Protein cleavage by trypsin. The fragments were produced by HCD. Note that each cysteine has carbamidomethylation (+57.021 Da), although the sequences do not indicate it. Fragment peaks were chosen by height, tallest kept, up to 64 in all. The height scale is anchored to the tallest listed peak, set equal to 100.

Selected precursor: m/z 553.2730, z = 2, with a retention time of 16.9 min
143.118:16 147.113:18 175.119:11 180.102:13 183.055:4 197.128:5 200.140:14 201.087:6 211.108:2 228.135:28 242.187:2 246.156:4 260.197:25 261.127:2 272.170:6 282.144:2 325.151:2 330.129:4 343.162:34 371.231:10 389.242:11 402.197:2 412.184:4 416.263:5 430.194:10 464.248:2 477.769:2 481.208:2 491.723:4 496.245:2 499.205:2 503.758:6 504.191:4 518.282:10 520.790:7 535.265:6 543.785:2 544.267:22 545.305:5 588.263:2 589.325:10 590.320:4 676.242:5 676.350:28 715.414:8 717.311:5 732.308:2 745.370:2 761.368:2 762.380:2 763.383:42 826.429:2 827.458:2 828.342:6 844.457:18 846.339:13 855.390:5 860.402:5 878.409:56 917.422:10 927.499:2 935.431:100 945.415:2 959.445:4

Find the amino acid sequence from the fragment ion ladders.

The precursor m/z of 553.2730 at charge 2+ translates to a neutral mass of 1104.531 Da.

y series, read from the C-terminus, beginning at water plus a proton (19.018):
y1 147.113: +128.095 = K
y2 260.197: +113.084 = L/I
y3 389.242: +129.045 = E
y4 518.282: +129.040 = E
y5 589.325: +71.043 = A
y6 676.350: +87.025 = S
y7 763.383: +87.033 = S
y8 878.409: +115.026 = D
y9 935.431: +57.022 = G
Last y -> MH+ (whole peptide): 170.11 = a gap, perhaps A + V, or G + L/I

b series from the N-terminal end, starting value H+ (1.007):
b2 228.135: +227.128 = a gap, perhaps A + R, or L/I + N, or Q + V
b3 343.162: +115.027 = D
b4 430.194: +87.032 = S
b6 588.263: +158.069 = a gap, perhaps A + S, or G + T
b7 717.311: +129.048 = E
b8 846.339: +129.028 = E
Subtract the last b ion from the whole peptide (MH+, less water): 241.19 = a gap, perhaps K + L/I

Partial sequence: [170.11 Da]GDSSAEELK. Mass does not tell L from I, so L stands for either.

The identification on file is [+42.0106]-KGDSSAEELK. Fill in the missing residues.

[+42.0106]-K accounts for the 170.11 gap (calc. 170.106).
The peptide's calculated mass is 1104.530 Da.

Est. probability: 0.99
Fragment ions:
m/z 143.118: a1
m/z 147.113: y1
m/z 200.140: a2
m/z 201.087: int(AE)
m/z 211.108: b2-NH3
m/z 228.135: b2
m/z 242.187: y2-H2O
m/z 260.197: y2
m/z 325.151: b3-H2O
m/z 330.129: int(AEE)
m/z 343.162: b3
m/z 371.231: y3-H2O
m/z 389.242: y3
m/z 402.197: a4
m/z 412.184: b4-H2O
m/z 430.194: b4
m/z 518.282: y4
m/z 544.267: precursor-H2O++
m/z 588.263: b6
m/z 589.325: y5
m/z 676.350: y6
m/z 717.311: b7
m/z 745.370: y7-H2O
m/z 763.383: y7
m/z 828.342: b8-H2O
m/z 846.339: b8
m/z 860.402: y8-H2O
m/z 878.409: y8
m/z 917.422: y9-H2O
m/z 935.431: y9